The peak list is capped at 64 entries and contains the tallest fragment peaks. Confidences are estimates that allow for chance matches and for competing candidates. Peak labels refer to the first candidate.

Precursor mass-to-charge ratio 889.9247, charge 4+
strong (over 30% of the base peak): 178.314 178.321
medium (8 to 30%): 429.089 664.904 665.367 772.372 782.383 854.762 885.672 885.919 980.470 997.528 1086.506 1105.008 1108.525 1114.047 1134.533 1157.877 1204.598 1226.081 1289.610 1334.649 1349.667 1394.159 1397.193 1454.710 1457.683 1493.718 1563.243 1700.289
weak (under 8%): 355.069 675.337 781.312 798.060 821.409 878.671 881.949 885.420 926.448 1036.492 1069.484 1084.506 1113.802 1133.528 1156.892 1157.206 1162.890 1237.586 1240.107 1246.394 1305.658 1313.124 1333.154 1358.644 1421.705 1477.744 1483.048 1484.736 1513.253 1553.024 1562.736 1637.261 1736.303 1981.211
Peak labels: y6 781.312, z20^2 1069.484, z21^2 1105.008, z24^2 1289.610, z27^2 1457.683, z30^3 1084.506, z31^3 1133.528, z32^3 1157.206, b24^3 821.409, b30^3 1036.492, c7 772.372, c9 980.470, c10 1108.525, c12 1349.667, c12^2 675.337, c17^2 926.448, c23^2 1204.598, c24^2 1240.107, c26^2 1333.154, c27^2 1397.193, c28^2 1454.710, c30^2 1562.736, c32^2 1700.289, precursor-H2O^4 885.420, precursor-NH3^4 885.672, precursor-NH3^4 isotope 885.919, c30^2 isotope 1563.243
Candidates, best first:
1. AAFEHAQAHQQLASWSAMLGLAAAVSQDDTM[Oxidation]QR | 99%
Modifications: oxidation on M31
Cleavages seen: 17 of 32
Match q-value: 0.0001
Precursor neutral mass: 3555.670 Da
Residues whose order the peaks leave open: E4-A6, A8-H9, Q11-L12, S14-A17, M18-A23, V25-S26, D29-T30, M31-Q32

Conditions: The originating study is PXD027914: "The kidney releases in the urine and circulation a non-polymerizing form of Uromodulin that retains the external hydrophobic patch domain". Sample details: organism: Homo sapiens; method: Orbitrap Fusion Lumos, trypsin digest, EThcD. For digestion, trypsin was used. Peptide fragmentation: EThcD.